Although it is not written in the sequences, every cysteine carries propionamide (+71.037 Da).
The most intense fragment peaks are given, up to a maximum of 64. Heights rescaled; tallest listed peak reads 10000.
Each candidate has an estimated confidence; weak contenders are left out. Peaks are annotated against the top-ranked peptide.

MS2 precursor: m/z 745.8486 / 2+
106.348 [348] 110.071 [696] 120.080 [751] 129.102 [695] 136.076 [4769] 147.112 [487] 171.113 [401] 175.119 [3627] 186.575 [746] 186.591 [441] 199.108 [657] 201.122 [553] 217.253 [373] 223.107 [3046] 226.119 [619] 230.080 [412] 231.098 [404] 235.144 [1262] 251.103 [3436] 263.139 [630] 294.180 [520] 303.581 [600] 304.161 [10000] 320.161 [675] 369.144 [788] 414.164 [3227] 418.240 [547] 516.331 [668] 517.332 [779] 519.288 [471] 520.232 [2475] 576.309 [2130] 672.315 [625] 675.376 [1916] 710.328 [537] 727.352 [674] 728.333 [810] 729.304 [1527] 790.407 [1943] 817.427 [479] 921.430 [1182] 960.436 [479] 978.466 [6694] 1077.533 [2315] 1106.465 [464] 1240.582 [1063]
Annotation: 978.466 y10, 136.076 Imm-Y, 175.119 y1, 251.103 b2, 414.164 b3, 223.107 a2, 1077.533 y11, 576.309 y6, 790.407 y8, 675.376 y7, 235.144 internal YV-CO, 320.161 internal YVG, 263.139 internal YV, 418.240 y4, 519.288 y5
First choice: SYYVGMDVGTGSVR 99%
Mods: none
Elemental formula: C64H99N17O22S
Precursor error: -3.0 ppm
Explained intensity: 54%
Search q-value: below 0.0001
Taxon: Bos taurus
Observed mass: 1489.683 Da
Order taken from the database: S1-Y2, G5-M6, G11-V13

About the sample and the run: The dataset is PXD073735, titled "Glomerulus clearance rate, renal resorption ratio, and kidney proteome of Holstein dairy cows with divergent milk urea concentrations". Organism(s): Bos taurus. Sample details: strain: German Holstein; material: kidney cortex and medulla; medium: total mixed ration, 15% crude protein. Cleavage enzyme: trypsin. Measurements were performed with Q Exactive HF as the instrument.